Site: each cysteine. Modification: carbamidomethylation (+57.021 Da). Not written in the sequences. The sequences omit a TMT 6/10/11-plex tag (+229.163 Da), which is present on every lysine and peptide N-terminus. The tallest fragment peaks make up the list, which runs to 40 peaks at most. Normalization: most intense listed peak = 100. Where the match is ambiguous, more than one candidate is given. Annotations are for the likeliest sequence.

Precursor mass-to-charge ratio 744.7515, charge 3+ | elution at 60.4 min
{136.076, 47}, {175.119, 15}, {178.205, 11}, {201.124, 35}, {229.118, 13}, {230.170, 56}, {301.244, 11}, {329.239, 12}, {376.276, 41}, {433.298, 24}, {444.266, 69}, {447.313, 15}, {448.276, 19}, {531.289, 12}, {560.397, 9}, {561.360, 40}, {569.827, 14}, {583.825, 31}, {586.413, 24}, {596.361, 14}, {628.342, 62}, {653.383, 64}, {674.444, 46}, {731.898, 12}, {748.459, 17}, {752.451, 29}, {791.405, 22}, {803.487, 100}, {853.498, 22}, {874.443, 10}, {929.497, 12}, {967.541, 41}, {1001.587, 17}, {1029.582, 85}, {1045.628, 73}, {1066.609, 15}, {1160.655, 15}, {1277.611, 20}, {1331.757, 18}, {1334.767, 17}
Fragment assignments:
- y1, 376.276
- y2, 433.298
- y3, 596.361
- y4, 653.383
- y5, 752.451
- y6, 853.498
- y7, 967.541
- y8, 1066.609
- b2, 448.276
- b3, 561.360
- b4, 674.444
- b5, 803.487
- b7, 1029.582
- b8^2+, 583.825
- b11-18^2+, 731.898
- a7, 1001.587
- internal TV, 201.124
- imm Y, 136.076
- tag ion, 230.170
Sequence: AFLIEPEHVNTVGYGK
Match probability: 0.99
Modifications: only the fixed ones
Formula: C98[13C]8H164N22[15N]2O28
Theoretical neutral mass: 2231.2356 Da
Precursor mass error: -1.3 ppm
Explained intensity: 61%
Backbone bonds with an ion: 13 of 15
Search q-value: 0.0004
Protein match: Deubiquitinating protein VCPIP1 (Vcpip1, Q8CDG3)
Position in protein: 166-181
Residues whose order the peaks leave open: A1-F2, P6-E7

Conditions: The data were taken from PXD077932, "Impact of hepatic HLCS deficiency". The sample is from Mus musculus. Sample conditions: run type: fraction series; material: liver; genotype: Hlcs floxed; time: 24 h fasted; tmt mix: eGFP-injected control and iCre-injected Hlcs liver knockout; fraction: 9. The proteins underwent trypsin digestion. MS2 spectra: HCD, acquired on Orbitrap Fusion Lumos.